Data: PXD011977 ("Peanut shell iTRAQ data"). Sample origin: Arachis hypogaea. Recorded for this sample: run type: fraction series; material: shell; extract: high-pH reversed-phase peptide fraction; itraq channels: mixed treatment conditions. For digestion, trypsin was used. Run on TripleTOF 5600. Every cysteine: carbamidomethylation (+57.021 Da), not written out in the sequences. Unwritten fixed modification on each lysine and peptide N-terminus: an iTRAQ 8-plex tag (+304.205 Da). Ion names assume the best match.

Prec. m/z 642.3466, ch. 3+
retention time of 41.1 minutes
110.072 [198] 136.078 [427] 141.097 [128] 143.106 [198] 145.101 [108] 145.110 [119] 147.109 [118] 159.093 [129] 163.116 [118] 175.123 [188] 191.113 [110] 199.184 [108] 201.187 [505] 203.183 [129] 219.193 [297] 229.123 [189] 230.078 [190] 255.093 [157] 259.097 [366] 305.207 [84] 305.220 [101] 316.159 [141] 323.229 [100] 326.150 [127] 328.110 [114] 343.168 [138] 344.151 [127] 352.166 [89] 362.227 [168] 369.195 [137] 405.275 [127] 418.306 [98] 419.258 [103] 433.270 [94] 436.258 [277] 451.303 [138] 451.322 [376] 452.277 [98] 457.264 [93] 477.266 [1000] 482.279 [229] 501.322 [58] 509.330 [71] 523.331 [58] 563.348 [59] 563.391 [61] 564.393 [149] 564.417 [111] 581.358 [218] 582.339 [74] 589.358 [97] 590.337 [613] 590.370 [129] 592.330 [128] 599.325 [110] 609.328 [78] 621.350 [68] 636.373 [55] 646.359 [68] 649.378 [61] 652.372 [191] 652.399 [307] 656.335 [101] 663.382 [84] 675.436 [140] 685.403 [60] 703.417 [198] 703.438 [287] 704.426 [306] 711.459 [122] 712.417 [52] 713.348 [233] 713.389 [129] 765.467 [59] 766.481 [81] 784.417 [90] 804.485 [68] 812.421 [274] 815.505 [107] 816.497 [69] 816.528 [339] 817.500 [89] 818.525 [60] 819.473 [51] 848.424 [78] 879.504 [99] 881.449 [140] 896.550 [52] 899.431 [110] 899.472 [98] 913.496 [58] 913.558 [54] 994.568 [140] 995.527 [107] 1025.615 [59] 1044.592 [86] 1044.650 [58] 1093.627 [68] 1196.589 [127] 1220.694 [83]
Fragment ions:
451.322: y1
564.393: y2
711.459: y3
457.264: y5^2+
436.258: b1
599.325: b2
656.335: b3
713.348: b4
812.421: b5
899.472: b6
881.449: b6-H2O
1196.589: b9-H2O
136.078: Imm-Y
Top candidate: MYGGVSLDSFLK
Conf.: 99%
Elemental formula: C74[13C]14H141N19[15N]2O24S
Monoisotopic mass: 1924.0589 Da
Matched intensity: 17%
Bond coverage: 10 of 11
Precursor neutral mass: 1924.018 Da
Stretches of unproven order: D8-S9
Another precursor seems to contribute: GDILLIDNLAVLHGR, 3+, precursor 641.70. Ions: y3 369.195, y4 482.279, b3 590.337, y7 765.467